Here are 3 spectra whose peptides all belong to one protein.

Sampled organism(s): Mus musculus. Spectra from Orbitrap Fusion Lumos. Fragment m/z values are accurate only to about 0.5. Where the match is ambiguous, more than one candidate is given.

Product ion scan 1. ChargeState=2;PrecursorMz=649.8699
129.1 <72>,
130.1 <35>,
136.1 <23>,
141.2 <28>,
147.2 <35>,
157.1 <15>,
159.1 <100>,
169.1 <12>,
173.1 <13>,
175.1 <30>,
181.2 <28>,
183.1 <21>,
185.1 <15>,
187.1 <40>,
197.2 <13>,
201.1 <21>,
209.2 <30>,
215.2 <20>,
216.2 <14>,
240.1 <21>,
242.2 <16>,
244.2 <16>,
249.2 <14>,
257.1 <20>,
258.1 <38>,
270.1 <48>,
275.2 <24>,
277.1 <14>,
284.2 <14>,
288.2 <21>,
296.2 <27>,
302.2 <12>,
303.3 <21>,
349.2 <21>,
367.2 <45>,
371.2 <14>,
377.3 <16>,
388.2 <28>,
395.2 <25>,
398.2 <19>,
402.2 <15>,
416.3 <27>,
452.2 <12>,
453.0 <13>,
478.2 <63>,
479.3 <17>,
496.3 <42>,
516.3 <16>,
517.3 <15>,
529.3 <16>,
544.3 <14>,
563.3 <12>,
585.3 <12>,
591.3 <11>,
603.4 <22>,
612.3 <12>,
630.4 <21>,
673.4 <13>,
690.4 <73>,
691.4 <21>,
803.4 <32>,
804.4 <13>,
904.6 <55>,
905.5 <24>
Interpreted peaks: {"y1": 147.2, "y2": 275.2, "y3": 388.2, "y4": 516.3, "y5": 603.4, "y6": 690.4, "y7": 803.4, "y8": 904.6, "y8++": 453.0, "b2": 209.2, "b3": 296.2, "b4": 395.2, "b5": 496.3, "y1-H2O": 129.1, "y2-H2O": 257.1, "y2-NH3": 258.1, "y3-NH3": 371.2, "y6-NH3": 673.4, "b4-H2O": 377.3, "b5-H2O": 478.2, "b6-H2O": 591.3, "a2": 181.2, "a4": 367.2, "y6 13C": 691.4, "y7 13C": 804.4, "y8 13C": 905.5}
Best hit: [Ammonia-loss]-QPSVTISSKIQK [very strong, 99%]

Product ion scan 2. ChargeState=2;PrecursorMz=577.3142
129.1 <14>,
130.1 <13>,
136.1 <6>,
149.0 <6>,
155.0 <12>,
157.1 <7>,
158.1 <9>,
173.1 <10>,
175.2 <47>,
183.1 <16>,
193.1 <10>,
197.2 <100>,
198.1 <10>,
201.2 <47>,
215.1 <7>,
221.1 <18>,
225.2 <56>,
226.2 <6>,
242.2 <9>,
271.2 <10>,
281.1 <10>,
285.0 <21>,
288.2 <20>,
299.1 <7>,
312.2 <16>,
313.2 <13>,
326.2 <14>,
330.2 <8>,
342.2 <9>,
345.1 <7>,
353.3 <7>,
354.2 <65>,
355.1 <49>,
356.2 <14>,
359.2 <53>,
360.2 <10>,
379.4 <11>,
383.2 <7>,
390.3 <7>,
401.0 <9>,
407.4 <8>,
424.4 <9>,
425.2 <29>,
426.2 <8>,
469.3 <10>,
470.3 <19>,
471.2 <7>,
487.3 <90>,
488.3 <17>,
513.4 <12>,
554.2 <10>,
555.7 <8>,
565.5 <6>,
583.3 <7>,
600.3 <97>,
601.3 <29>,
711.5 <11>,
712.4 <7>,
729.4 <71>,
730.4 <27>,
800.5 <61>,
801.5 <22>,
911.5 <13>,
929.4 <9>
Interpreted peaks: {"y1": 175.2, "y2": 288.2, "y3": 359.2, "y4": 487.3, "y5": 600.3, "y6": 729.4, "y7": 800.5, "y7++": 401.0, "y8": 929.4, "b2": 225.2, "b3": 354.2, "b4": 425.2, "b5": 554.2, "y1-H2O": 157.1, "y1-NH3": 158.1, "y2-NH3": 271.2, "y3-NH3": 342.2, "y4-H2O": 469.3, "y4-NH3": 470.3, "y5-NH3": 583.3, "y6-H2O": 711.5, "y8-H2O": 911.5, "a2": 197.2, "a3": 326.2, "y3 13C": 360.2, "b4 13C": 426.2, "y4-NH3 13C": 471.2, "y4 13C": 488.3, "y5 13C": 601.3, "y6 13C": 730.4, "y7 13C": 801.5}
Best hit: [Dehydrated]-EIEAEIQALR [very strong, 99%]

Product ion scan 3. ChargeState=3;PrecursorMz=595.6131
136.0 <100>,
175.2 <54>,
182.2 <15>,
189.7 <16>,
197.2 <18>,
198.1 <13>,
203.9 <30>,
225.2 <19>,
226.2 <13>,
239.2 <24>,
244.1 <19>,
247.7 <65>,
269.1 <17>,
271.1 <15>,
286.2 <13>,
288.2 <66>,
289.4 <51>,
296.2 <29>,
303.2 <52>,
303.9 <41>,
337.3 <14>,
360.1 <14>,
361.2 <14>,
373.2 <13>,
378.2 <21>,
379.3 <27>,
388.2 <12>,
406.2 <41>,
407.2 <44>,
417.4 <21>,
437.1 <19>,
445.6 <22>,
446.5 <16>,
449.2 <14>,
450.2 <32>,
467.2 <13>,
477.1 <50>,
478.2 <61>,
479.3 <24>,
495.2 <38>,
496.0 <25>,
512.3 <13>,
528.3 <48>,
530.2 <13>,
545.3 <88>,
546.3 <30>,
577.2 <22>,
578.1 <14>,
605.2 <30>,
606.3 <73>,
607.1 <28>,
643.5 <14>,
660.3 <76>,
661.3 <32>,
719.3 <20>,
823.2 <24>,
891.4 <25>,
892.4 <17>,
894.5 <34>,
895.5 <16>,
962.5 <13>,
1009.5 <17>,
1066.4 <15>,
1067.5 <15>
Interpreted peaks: {"y1": 175.2, "y2": 288.2, "y4": 545.3, "y5": 660.3, "y7": 894.5, "y8": 1009.5, "y9": 1066.4, "b4": 407.2, "b5": 478.2, "b6": 606.3, "b6++": 303.9, "b7": 719.3, "b7++": 360.1, "b9": 891.4, "b10": 962.5, "immonium Y": 136.0, "b5 13C": 479.3, "y4 13C": 546.3, "b6 13C": 607.1, "y5 13C": 661.3, "b9 13C": 892.4, "y7 13C": 895.5}
Best hit: [Ammonia-loss]-QASHAQLGDAYDQEIR [very strong, 99%]

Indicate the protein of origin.
Neurofilament medium polypeptide (Nefm, P08553).

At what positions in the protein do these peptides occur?
EIEAEIQALR (126-135), QASHAQLGDAYDQEIR (138-153), QPSVTISSKIQK (426-437).

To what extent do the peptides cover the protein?
The protein has 848 residues and they cover 38 of them (4%).